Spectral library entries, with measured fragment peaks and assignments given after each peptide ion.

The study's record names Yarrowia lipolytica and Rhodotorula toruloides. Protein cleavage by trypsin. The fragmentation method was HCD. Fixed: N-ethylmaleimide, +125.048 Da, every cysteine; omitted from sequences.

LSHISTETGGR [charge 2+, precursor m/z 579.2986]
707.335 (100) (y7)
479.243 (74) (y9^2)
820.419 (53) (y8)
338.183 (51) (b3)
518.855 (41)
522.759 (30) (y10^2)
110.071 (14) (imm H)
570.298 (12) (prec-18^2)
451.269 (12) (b4)
320.173 (12) (b6^2)
251.151 (11) (internal HI)
620.301 (10) (y6)
178.324 (10)
223.156 (9) (internal HI-28)
225.098 (9) (internal SH)
572.939 (6)
561.294 (5)
423.273 (5) (a4)
596.846 (5)
538.308 (5)
390.208 (5) (y4)
1044.495 (4)
513.753 (4) (y10-18^2)
957.477 (4) (y9)
553.094 (4)
557.617 (3)
290.160 (3)
500.843 (3)
118.286 (2)
129.515 (2)
113.943 (2)
Confidence: 99%

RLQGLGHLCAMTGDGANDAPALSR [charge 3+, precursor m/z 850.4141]
587.810 (100) (b10^2)
464.249 (96)
407.228 (69)
552.291 (55) (b9^2)
1143.537 (52) (y12)
1244.583 (46) (y13)
577.333 (45)
381.720 (43) (b7^2)
614.361 (37) (y6)
971.487 (34) (y10)
789.878 (34) (b14^2)
844.412 (29) (prec-18^3)
694.848 (28) (b12-18^2)
843.431 (27) (y8)
543.324 (26) (y5)
508.292 (24)
762.438 (23) (b7)
653.331 (23) (b11^2)
367.723 (22)
818.389 (21) (b15^2)
968.436 (20) (b18^2)
1375.621 (19) (y14)
1086.514 (19) (y11)
438.262 (19) (b8^2)
1003.958 (17) (b19^2)
538.292 (17)
832.451 (17)
703.855 (16) (b12^2)
853.906 (15) (b16^2)
472.771 (15)
625.377 (14) (b6)
875.521 (13) (b8)
178.314 (13)
1305.644 (13) (b11)
729.385 (12) (y7)
676.398 (11)
1674.712 (11) (y16)
639.330 (10)
568.356 (10) (b5)
573.812 (10)
1446.664 (10) (y15)
686.348 (9)
732.370 (8) (b13^2)
256.128 (7)
1174.620 (7) (b10)
274.139 (7)
723.365 (7) (b13-18^2)
233.127 (6)
110.070 (6) (imm H)
389.218 (6)
839.910 (6)
914.464 (5) (y9)
910.912 (5)
175.117 (5) (y1)
444.247 (5)
318.144 (5)
262.148 (5) (y2)
959.943 (5)
127.085 (4) (b2-17^2)
446.237 (4)
424.265 (4)
212.627 (4)
261.125 (4)
278.321 (4)
Confidence: 99%

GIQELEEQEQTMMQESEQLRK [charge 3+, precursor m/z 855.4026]
1012.462 (100) (y16^2)
1069.004 (76) (y17^2)
1133.526 (69) (y18^2)
947.941 (57) (y15^2)
792.703 (50)
143.118 (36) (a2)
1197.558 (33) (y19^2)
1189.043 (29) (y19-17^2)
819.390 (23) (y13^2)
883.419 (23) (y14^2)
1148.579 (22) (y9)
1124.521 (20) (y18-18^2)
258.109 (20) (internal QE)
299.172 (19) (b3)
1380.668 (16) (y11)
1003.456 (16) (y16-18^2)
938.936 (15) (y15-18^2)
428.216 (15) (b4)
1017.534 (13) (y8)
889.474 (11) (y7)
754.867 (11) (y12^2)
171.113 (11) (b2)
1279.619 (11) (y10)
874.905 (11) (y14-17^2)
760.434 (9) (y6)
690.836 (9) (y11^2)
786.701 (8)
354.168 (8)
1508.726 (7) (y12)
243.134 (7) (internal EL)
874.413 (7) (y14-18^2)
849.404 (7) (prec-18^3)
241.083 (6)
1637.779 (6) (y13)
240.099 (6) (internal QE-18)
798.711 (6) (y19^3)
544.360 (6) (y4)
1060.004 (6) (y17-18^2)
178.312 (6)
371.194 (6) (internal IQE)
1188.553 (5) (y19-18^2)
303.216 (5) (y2)
541.300 (5) (b5)
994.451 (5)
1060.489 (5) (y17-17^2)
574.794 (5) (y9^2)
301.187 (5)
810.383 (5) (y13-18^2)
1184.610 (4)
930.428 (4)
1180.044 (4)
230.114 (4) (internal QT)
640.318 (4) (y10^2)
369.140 (4) (internal EEQ-18)
496.276 (4)
673.403 (3) (y5)
670.342 (3) (b6)
112.493 (3)
411.188 (3) (b4-17)
483.207 (3)
513.304 (3) (a5)
994.931 (3)
939.421 (3) (y15-17^2)
387.153 (3) (internal EEQ)
Confidence: 99%